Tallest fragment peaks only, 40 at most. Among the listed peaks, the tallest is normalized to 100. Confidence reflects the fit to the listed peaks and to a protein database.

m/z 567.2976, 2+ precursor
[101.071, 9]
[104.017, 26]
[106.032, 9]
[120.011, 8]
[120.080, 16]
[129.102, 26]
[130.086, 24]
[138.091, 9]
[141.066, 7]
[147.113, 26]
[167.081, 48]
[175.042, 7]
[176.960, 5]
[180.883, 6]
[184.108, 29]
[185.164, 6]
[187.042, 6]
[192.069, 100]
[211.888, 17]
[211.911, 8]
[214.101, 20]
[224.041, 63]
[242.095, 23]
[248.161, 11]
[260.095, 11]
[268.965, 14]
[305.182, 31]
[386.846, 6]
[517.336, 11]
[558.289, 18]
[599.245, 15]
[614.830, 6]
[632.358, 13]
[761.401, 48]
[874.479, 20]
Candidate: QMIEDVLGTK
How sure: 99%
Also possible: none
PTMs: none
Chemical formula: C48H84N12O17S
Calculated mass: 1132.5798 Da
Error: +0.7 ppm
Explained intensity: 39%
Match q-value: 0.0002
Source protein: tRNA threonylcarbamoyladenosine biosynthesis protein TsaB (tsaB, O05516)
Precursor neutral mass: 1132.581 Da
Residues whose order the peaks leave open: Q1-M2, V6-L7
Marked peaks: y1 (147.113), y2 (248.161), y3 (305.182), y5 (517.336), y6 (632.358), y7 (761.401), y8 (874.479), y1-18 (129.102), y1-17 (130.086), b2-18 (242.095), b5-18 (599.245), a1 (101.071), precursor-18(2+) (558.289)

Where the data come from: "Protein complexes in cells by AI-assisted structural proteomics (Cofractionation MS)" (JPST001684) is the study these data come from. Sampled organism(s): Bacillus subtilis subsp. subtilis str. 168. Recorded for this sample: strain: 168. The digestion used trypsin. The measurements were made on Q Exactive.